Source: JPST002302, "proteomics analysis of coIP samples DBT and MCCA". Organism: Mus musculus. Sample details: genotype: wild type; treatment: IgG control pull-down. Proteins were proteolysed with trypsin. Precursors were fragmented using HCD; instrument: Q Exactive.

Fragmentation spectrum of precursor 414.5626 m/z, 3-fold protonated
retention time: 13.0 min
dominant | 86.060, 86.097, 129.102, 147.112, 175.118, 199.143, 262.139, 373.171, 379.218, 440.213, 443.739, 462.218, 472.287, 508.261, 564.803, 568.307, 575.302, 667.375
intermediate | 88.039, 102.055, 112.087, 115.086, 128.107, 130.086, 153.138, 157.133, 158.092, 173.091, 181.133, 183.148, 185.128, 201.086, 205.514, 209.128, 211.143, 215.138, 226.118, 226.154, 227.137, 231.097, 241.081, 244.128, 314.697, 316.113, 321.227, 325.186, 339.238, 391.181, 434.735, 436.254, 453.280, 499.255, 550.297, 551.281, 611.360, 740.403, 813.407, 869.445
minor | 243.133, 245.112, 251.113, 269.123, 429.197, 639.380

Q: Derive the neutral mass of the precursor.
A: Applying (m/z − 1.00728) × 3 yields 1240.666 Da.

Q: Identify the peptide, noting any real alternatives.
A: KPINDVLAEDK
Confidence: high

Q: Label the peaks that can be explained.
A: 86.097 imm L/I, 88.039 imm D, 102.055 imm E, 129.102 y1-H2O, 130.086 y1-NH3, 147.112 y1, 157.133 int(LA-CO), 173.091 int(AE-CO), 183.148 int(PI-CO), 185.128 int(LA), 201.086 int(AE), 209.128 b2-NH3, 211.143 int(PI), 226.154 b2, 244.128 y2-H2O, 245.112 y2-NH3, 262.139 y2, 316.113 int(AED), 321.227 b3-H2O, 325.186 b6-H2O++, 339.238 b3, 373.171 y3-H2O, 391.181 y3, 429.197 int(LAED), 436.254 b4-NH3, 440.213 int(PIND), 453.280 b4, 462.218 y4, 550.297 b5-H2O, 551.281 b5-NH3, 568.307 b5, 575.302 y5, 639.380 a6, 667.375 b6

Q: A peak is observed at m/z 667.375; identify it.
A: The identity of the m/z 667.375 peak is b6: the first 6 residues (KPINDV), charge 1+.

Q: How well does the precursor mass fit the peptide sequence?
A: Calculation gives m/z 414.5627, hence an error of -0.3 ppm.